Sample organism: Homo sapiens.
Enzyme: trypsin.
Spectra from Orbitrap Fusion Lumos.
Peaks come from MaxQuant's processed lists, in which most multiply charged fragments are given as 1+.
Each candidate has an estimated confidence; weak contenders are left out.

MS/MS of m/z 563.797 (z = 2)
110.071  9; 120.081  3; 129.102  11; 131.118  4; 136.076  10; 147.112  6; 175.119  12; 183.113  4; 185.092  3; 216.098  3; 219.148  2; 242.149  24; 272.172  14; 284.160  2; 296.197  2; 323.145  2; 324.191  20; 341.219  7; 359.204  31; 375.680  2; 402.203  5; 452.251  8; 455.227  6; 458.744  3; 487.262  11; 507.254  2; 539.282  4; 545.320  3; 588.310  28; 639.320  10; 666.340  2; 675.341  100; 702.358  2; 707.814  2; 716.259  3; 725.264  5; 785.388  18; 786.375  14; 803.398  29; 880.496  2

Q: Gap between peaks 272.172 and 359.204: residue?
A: The observed gap, 87.032, agrees with the residue mass of serine (S), 87.032.

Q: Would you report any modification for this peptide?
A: Yes. Modification(s): cyclisation to pyroglutamate on the N-terminus.

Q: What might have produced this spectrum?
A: [-17.0265]-QVLQSTQSPR 99%

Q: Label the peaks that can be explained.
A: 175.119 -> y1, 272.172 -> y2, 359.204 -> y3, 487.262 -> y4, 588.310 -> y5, 675.341 -> y6, 803.398 -> y7, 402.203 -> y7²⁺, 458.744 -> y8²⁺, 324.191 -> b3, 452.251 -> b4, 539.282 -> b5, 785.388 -> y7-H2O, 786.375 -> y7-NH3, 183.113 -> a2, 296.197 -> a3, 185.092 -> internal SP, 216.098 -> internal QS, 242.149 -> internal LQ, 341.219 -> internal VLQ

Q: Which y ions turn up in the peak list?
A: y1, y2, y3, y4, y5, y6, y7 and y8.

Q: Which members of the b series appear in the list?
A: b3, b4 and b5.

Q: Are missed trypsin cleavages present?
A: Zero.

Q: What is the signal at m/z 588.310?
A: Ion y5 is the peak at m/z 588.310: the last 5 residues (TQSPR), charge 1+.